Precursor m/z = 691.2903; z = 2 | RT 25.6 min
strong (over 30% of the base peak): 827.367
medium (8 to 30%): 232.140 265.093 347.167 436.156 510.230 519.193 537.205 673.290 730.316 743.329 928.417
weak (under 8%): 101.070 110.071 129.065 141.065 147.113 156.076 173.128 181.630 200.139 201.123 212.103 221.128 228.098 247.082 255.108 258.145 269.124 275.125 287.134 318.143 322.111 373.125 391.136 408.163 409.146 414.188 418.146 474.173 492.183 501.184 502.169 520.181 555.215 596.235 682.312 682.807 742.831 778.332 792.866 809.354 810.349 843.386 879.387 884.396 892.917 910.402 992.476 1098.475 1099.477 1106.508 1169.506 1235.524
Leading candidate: EH(ox)GNTPGYYDGR - 75%
Measured neutral mass: 1380.566 Da
Assigned peaks: y2 (232.140), y3 (347.167), y4 (510.230), y5 (673.290), y6 (730.316), y7 (827.367), y7(2+) (414.188), y8 (928.417), y10 (1099.477), b5 (555.215), y7-H2O (809.354), y8-H2O (910.402), b2-H2O (265.093), b3-H2O (322.111), b4-H2O (436.156), b5-H2O (537.205), a2 (255.108), int PGY (318.143), int PGYYD (596.235), immonium H (110.071)

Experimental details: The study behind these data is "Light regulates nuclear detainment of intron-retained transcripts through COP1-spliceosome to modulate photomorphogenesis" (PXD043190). Species of origin: Arabidopsis thaliana. Experimental condition: genotype: DCS3 overexpression (HA tag); treatment: immunoprecipitation bait DCS3 (HA tag). The digestion used trypsin. Spectra were recorded on Orbitrap Fusion using HCD fragmentation.